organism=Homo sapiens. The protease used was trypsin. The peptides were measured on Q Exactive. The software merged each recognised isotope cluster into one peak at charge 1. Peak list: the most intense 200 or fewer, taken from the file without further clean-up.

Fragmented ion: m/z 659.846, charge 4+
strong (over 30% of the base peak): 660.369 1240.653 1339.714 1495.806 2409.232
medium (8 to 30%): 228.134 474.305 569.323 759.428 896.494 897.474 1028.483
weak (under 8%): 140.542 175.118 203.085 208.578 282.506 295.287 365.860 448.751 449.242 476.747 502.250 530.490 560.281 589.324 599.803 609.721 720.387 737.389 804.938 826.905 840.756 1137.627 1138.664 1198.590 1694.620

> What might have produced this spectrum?
VQAERPDTMLGVVCGALHVADVSLR
Chance of being right: 0.99

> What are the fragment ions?
175.118 → y1
203.085 → int. VC
228.134 → b2
448.751 → y8^2+
474.305 → y4
569.323 → y11^2+
589.324 → y5
599.803 → b11^2+
759.428 → y7
804.938 → y16^2+
896.494 → y8
1028.483 → b9
1137.627 → y11
1198.590 → b11
1240.653 → y12
1339.714 → y13
1495.806 → y15
2409.232 → y23